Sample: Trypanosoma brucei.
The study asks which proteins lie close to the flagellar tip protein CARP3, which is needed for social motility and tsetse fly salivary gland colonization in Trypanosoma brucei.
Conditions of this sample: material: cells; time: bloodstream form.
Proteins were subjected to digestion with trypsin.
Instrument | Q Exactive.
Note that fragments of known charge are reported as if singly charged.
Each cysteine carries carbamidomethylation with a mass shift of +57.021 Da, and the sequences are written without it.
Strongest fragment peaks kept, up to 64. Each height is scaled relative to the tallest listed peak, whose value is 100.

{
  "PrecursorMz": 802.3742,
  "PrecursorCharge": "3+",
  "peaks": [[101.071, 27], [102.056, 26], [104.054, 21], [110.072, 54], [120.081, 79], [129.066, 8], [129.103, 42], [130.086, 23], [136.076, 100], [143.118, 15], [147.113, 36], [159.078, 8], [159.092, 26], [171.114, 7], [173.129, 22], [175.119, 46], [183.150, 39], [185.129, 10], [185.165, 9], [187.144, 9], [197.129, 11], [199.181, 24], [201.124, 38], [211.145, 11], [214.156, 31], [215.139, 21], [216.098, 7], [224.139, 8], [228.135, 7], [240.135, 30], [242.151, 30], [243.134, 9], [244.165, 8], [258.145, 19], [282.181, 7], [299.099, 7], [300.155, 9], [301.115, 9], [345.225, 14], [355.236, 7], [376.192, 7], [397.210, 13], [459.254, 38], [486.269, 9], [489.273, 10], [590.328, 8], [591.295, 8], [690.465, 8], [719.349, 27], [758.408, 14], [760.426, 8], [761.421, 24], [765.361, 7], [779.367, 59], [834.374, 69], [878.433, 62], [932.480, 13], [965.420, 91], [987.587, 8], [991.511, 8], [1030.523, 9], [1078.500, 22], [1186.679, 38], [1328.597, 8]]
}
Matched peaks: 101.071 imm. Q | 104.054 imm. M | 120.081 imm. F | 136.076 imm. Y | 159.078 b2 | 175.119 y1 | 240.135 b3-18 | 258.145 b3 | 345.225 y3 | 486.269 b5-18 | 591.295 y5 | 719.349 y6 | 834.374 y7 | 965.420 y8 | 1078.500 y9 | 1328.597 y11
Peptide matches:
- GTVFVSGGDGTVSYIMDQMDAVR, highly likely
Modifications: none
Theoretical neutral mass: 2404.1039 Da
Mass error: -1.3 ppm
Explained intensity: 39%
From protein: Diacylglycerol kinase (Tb08.5H5.570, Q57UI6)
Protein positions: 140-162